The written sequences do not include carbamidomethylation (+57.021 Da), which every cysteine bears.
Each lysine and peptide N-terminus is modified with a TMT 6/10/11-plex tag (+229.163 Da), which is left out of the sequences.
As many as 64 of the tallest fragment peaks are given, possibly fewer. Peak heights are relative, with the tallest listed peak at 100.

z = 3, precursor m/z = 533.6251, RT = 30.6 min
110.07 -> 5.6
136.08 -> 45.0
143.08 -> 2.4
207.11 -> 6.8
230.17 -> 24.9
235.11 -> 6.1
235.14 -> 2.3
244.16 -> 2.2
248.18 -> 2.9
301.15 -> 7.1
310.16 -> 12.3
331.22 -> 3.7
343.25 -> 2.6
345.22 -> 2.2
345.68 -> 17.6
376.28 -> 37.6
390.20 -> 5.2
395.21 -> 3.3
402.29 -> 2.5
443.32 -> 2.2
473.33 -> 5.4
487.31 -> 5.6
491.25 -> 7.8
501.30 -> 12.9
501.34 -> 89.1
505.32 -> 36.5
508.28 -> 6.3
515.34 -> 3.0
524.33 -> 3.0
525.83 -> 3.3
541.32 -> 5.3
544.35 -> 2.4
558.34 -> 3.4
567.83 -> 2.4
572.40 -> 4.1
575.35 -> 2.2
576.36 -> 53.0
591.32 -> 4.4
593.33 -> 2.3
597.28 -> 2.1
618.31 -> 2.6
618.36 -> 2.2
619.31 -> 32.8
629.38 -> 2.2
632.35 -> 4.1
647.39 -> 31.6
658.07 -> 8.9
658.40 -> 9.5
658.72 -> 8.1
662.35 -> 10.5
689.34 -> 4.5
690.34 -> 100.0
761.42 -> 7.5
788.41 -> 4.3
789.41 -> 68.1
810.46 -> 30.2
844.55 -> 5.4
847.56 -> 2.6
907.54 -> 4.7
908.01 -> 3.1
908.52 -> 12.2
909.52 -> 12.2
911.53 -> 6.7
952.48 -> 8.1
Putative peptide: CTQAVYAAEK (0.99)
Molecular formula: C64[13C]8H117N15[15N]2O21S; Monoisotopic mass: 1597.8540 Da; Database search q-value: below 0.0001; Protein match: Cysteine and glycine-rich protein 1 (CSRP1, A0ABI7W8H2); Protein positions: 176-185; Protein's organism: Felis catus; Observed mass: 1597.853 Da
Fragment ions:
690.34 b4
789.41 b5
576.36 y3
136.08 immonium Y
376.28 y1
505.32 y2
619.31 b3
647.39 y4
810.46 y5
230.17 cleaved tag
909.52 y6
662.35 a4
952.48 b6
491.25 b2
761.42 a5
301.15 int(TQA)
207.11 int(YA-CO)
235.11 int(YA)
487.31 y2-H2O
390.20 b1
591.32 a3
558.34 y3-H2O
143.08 int(AA)
244.16 y2-H2O^2
629.38 y4-H2O

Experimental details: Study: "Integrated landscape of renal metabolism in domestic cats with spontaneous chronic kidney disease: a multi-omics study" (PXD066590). Derived from Felis catus. Sample details: material: kidney medulla. The protease used was trypsin. Recorded on Orbitrap Fusion Lumos.